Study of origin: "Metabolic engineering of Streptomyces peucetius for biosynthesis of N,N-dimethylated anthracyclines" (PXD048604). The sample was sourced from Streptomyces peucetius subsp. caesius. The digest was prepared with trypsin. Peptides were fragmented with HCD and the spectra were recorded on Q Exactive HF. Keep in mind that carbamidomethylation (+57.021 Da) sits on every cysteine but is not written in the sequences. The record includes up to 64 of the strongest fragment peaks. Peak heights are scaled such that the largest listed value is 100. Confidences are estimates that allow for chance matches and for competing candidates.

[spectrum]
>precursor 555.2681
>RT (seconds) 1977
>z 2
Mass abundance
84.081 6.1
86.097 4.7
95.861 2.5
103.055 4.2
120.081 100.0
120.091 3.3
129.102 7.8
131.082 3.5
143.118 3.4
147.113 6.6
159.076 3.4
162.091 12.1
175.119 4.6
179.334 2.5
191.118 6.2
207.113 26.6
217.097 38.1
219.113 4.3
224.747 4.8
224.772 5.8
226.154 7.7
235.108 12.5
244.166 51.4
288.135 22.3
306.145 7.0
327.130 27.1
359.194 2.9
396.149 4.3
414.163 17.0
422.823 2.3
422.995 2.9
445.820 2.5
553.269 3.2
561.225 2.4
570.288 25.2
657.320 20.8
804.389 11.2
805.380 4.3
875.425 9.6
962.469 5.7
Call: FSAFSPNDPK, probability 0.99
Theoretical neutral mass: 1108.5189 Da
Precursor mass error: +2.5 ppm
Explained intensity: 85%
Cleavages seen: 7 of 9
Precursor neutral mass: 1108.522 Da
Residues the ladder does not order: F1-S2, P6-N7
Fragment assignments: 84.081: K-NH3 immonium | 120.081: F immonium | 129.102: y1-H2O | 131.082: SA-CO internal | 147.113: y1 | 159.076: SA internal | 191.118: AF-CO internal | 207.113: a2 | 217.097: b2-H2O | 219.113: AF internal | 226.154: y2-H2O | 235.108: b2 | 244.166: y2 | 288.135: b3-H2O | 306.145: b3 | 327.130: PND internal | 359.194: y3 | 414.163: SPND internal | 570.288: y5 | 657.320: y6 | 804.389: y7 | 875.425: y8